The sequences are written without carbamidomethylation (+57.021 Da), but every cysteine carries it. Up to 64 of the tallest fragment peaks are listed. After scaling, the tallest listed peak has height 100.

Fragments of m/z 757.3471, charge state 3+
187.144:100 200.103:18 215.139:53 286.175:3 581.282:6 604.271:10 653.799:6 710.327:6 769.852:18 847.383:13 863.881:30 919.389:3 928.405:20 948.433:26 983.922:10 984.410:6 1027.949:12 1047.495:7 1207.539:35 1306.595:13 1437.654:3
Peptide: TLAQEGMTMVCVTHEMGFAR with an M+1 precursor
Match probability: 90%
Share of listed intensity explained: 99%; Neutral mass: 2269.019 Da (M+1 peak)
Explained peaks:
- 187.144: a2
- 215.139: b2
- 1207.539: y10
- 863.881: y15^2
- 948.433: y8
- 928.405: y16^2
- 769.852: y13^2
- 200.103: int(AQ)
- 1306.595: y11
- 847.383: y7
- 1027.949: y18^2
- 604.271: y10^2
- 983.922: y17-NH3^2
- 1047.495: y9
- 710.327: y6
- 653.799: y11^2
- 581.282: y5
- 286.175: b3
- 1437.654: y12
- 919.389: y16-H2O^2

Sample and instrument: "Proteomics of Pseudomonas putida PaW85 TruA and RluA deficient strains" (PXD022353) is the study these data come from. The biological source of the sample is Pseudomonas putida KT2440. Sample details: strain: PaW85 (KT2440 isogenic); material: whole cells; genotype: wild type; medium: M9 glucose + casamino acids; time: mid-log phase. The proteins underwent trypsin digestion. Spectrometer: LTQ Orbitrap XL.